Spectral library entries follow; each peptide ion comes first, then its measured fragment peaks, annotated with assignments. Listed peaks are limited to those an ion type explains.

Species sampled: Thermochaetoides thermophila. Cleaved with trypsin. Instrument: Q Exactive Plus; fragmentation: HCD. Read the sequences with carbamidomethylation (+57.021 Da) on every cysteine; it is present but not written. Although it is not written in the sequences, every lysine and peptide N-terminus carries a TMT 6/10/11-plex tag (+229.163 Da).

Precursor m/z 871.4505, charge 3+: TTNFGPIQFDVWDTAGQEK
120.080=0.22 [Imm-F]
159.091=0.41 [Imm-W]
230.170=0.49 [cleaved tag]
339.201=0.09 [int(PIQ)]
376.274=0.79 [y1+]
391.160=0.18 [int(QFD)]
505.317=0.40 [y2+]
546.306=0.21 [b3+]
601.299=0.10 [int(PIQFD)]
633.376=0.22 [y3+]
665.385=0.11 [a4+]
690.397=1.00 [y4+]
693.377=0.42 [b4+]
750.397=1.00 [b5+]
761.434=0.50 [y5+]
862.483=0.48 [y6+]
959.506=0.09 [y7-H2O+]
960.536=0.67 [b7+]
977.504=0.45 [y7+]
1088.593=0.33 [b8+]
1145.576=0.10 [y8-H2O+]
1163.584=0.33 [y8+]
1333.651=0.10 [b10-NH3+]
1350.687=0.33 [b10+]
1449.754=0.22 [b11+]
Estimated probability: 99%